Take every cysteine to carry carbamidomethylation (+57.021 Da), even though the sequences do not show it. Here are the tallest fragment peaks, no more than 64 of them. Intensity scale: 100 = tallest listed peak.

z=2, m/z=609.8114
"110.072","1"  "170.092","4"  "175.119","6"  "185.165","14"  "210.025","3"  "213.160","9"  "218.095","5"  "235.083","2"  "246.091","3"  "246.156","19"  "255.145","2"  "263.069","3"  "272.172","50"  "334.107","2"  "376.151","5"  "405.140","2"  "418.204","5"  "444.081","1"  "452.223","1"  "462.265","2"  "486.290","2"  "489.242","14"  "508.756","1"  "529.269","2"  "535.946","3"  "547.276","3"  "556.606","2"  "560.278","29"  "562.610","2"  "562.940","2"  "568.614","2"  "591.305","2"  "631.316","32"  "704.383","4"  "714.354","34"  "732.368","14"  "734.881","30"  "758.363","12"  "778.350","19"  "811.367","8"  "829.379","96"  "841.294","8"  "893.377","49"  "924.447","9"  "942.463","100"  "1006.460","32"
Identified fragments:
y1 +R	175.119
y2 +A	246.156
y4 +GD	418.204
y5 +A	489.242
y6 +A	560.278
y7 +A	631.316
y8 +M(ox)	778.350
y9 +D	893.377
y10 +I	1006.460
b2 +VI	213.160
y8-CH4SO	714.354
y9-CH4SO	829.379
y10-CH4SO	942.463
a2	185.165
internal DM(ox)A	334.107
internal IDM(ox)	376.151
internal DM(ox)AA	405.140
Call: VIIDM(ox)AAAGDAR
Certainty: 99%
Mods: oxidation on M5
Chemical formula: C50H87N15O18S
Calculated monoisotopic mass: 1217.6074 Da
Precursor mass error: +0.7 ppm
Matched intensity: 72%
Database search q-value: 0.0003
From protein: Probable acetate kinase (PPAR00522_LOCUS19293, A0A7S0VF08)
Protein positions: 295-306
Measured neutral mass: 1217.608 Da
Residues whose order the peaks leave open: V1-I2, G9-D10

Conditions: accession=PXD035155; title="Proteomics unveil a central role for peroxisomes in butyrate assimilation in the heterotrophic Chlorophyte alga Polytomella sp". Sample species: Polytomella sp. SAG 198.80. Sample conditions: strain: SAG 198.80; material: cells; medium: HBP medium with butyrate (1 gC/L); time: exponential growth phase. Digestion of the proteins employed trypsin. The instrument in this experiment was Q Exactive HF.